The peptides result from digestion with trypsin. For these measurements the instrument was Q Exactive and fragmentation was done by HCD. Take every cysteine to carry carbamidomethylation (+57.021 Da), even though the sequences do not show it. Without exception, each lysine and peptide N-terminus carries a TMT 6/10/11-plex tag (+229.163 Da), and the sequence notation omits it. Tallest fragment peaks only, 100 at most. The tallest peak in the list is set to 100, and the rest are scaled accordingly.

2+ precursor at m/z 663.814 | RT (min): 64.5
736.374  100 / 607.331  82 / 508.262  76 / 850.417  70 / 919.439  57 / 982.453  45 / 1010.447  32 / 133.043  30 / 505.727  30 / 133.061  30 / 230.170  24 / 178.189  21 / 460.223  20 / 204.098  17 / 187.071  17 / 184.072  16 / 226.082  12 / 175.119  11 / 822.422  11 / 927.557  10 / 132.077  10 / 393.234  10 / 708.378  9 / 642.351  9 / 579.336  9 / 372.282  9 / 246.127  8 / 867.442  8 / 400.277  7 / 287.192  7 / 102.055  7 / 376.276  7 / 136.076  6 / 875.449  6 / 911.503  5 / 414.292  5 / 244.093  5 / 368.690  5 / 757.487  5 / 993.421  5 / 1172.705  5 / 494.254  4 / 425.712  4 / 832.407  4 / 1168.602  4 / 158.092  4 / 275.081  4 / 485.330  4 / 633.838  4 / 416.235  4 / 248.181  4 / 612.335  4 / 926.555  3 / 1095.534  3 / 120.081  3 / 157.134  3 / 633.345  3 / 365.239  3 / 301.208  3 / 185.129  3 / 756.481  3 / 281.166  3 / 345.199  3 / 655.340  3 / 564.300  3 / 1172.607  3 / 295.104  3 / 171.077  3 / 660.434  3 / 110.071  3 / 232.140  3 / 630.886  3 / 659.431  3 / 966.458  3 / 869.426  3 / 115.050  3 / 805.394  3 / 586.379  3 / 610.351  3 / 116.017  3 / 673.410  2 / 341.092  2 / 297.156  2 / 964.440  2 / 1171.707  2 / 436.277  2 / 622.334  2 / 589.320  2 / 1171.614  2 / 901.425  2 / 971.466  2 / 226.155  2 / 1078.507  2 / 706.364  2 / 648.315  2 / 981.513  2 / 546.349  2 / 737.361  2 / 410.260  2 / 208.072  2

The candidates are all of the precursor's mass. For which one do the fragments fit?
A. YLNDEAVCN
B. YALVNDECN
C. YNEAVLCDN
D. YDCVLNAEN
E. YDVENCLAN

E, sequence YDVENCLAN. Count the b and y ions that match: 2 for A, 2 for B, 2 for C, 3 for D and 8 for E.

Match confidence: confident
Peak assignments:
102.055 → Imm-E
115.050 → y1-H2O
133.043 → Imm-C(cam)
133.061 → y1
136.076 → Imm-Y
157.134 → internal LA-CO
185.129 → internal LA
187.071 → y2-NH3
204.098 → y2
226.082 → internal EN-H2O
230.170 → cleaved tag
244.093 → internal EN
275.081 → internal NC
365.239 → a1
393.234 → b1
508.262 → b2
579.336 → a3
589.320 → b3-H2O
607.331 → b3
708.378 → a4
736.374 → b4
822.422 → a5
832.407 → b5-H2O
850.417 → b5
982.453 → a6
993.421 → b6-NH3
1010.447 → b6